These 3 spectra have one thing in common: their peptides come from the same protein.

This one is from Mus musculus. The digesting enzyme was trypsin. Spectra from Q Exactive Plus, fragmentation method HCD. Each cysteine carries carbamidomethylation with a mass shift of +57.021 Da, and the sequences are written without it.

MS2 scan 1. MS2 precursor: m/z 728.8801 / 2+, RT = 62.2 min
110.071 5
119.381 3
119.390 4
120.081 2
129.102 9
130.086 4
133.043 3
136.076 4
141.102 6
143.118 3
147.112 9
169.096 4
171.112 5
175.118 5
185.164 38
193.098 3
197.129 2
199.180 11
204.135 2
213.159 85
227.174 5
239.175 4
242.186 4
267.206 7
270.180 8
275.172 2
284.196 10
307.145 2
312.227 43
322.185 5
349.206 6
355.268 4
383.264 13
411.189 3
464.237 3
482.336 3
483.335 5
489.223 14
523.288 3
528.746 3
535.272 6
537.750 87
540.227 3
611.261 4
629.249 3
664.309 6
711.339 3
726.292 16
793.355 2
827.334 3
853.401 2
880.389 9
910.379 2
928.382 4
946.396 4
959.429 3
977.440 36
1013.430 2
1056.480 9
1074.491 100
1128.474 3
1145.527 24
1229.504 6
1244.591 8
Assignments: y1-18 at 129.102; y1-17 at 130.086; int. AP-28 at 141.102; int. VA-28 at 143.118; y1 at 147.112; int. AP at 169.096; int. VA at 171.112; a2 at 185.164; b2 at 213.159; int. LVA at 284.196; b3 at 312.227; y3 at 349.206; a4 at 355.268; b4 at 383.264; int. PPSE at 411.189; y4 at 464.237; y9(2+) at 489.223; y10-18(2+) at 528.746; y5 at 535.272; y10(2+) at 537.750; int. PPSEE at 540.227; int. PPSEEA at 611.261; y6 at 664.309; y7 at 793.355; y8 at 880.389; y9-18 at 959.429; y9 at 977.440; y10-18 at 1056.480; y10 at 1074.491; y11 at 1145.527; y12 at 1244.591
Rank 1: VLVAPPSEEAN(+0.98)TTK
Estimated confidence: 0.99
Other possibilities: none

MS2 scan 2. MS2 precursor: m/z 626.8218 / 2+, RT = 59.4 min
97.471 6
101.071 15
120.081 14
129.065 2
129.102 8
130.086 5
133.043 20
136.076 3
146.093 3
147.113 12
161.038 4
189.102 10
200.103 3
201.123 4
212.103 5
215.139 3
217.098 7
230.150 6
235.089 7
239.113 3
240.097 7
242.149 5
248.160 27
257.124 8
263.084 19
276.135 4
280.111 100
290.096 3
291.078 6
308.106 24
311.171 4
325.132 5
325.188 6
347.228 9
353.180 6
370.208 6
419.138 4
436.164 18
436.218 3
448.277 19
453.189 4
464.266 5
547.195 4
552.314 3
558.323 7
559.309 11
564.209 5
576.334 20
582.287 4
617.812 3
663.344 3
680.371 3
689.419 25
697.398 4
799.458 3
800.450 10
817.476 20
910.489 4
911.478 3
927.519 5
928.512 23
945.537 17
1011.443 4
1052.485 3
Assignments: imm Q at 101.071; imm F at 120.081; y1-18 at 129.102; y1-17 at 130.086; a1 at 133.043; y1 at 147.113; int. TV at 201.123; y2-18 at 230.150; int. QI at 242.149; y2 at 248.160; int. QQ at 257.124; int. FQ at 276.135; a2 at 280.111; b2-18 at 290.096; b2 at 308.106; y3 at 347.228; int. QQI at 370.208; b3-17 at 419.138; b3 at 436.164; y4 at 448.277; y8-18(2+) at 464.266; b4-17 at 547.195; y5-18 at 558.323; y5-17 at 559.309; y5 at 576.334; precursor-18(2+) at 617.812; y6 at 689.419; y7-18 at 799.458; y7-17 at 800.450; y7 at 817.476; y8-18 at 927.519; y8-17 at 928.512; y8 at 945.537
Rank 1: CFQQIQTVTK
Estimated confidence: 0.99
Other possibilities: none

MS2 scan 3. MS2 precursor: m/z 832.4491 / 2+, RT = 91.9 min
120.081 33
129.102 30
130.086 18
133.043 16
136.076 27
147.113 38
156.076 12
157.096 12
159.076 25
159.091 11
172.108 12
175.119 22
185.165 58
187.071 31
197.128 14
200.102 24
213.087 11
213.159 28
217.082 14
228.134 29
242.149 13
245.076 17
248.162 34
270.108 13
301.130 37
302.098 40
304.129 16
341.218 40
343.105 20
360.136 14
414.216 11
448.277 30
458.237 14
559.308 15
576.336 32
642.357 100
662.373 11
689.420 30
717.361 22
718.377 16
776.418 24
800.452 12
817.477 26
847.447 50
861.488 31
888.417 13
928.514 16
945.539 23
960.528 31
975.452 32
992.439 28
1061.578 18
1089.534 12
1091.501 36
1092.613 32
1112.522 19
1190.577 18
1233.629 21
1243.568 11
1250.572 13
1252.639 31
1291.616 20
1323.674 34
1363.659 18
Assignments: imm F at 120.081; y1-18 at 129.102; y1-17 at 130.086; imm C(cam) at 133.043; y1 at 147.113; a2 at 185.165; b2 at 213.159; y2 at 248.162; b3 at 341.218; int. QAC at 360.136; y4 at 448.277; y5-17 at 559.308; y5 at 576.336; y6 at 689.420; y12-18(2+) at 717.361; y7-17 at 800.452; y7 at 817.477; y8-17 at 928.514; y8 at 945.539; y9 at 1092.613; y10 at 1252.639; y11 at 1323.674
Rank 1: LVQACFQQIQTVTK
Estimated confidence: 0.99
Other possibilities: none

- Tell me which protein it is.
  Excitatory amino acid transporter 2 (Slc1a2, P43006).

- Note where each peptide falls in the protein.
  LVQACFQQIQTVTK (180-193), CFQQIQTVTK (184-193), VLVAPPSEEANTTK (195-208).

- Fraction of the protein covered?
  Coverage by residue: 28 of 572 (5%).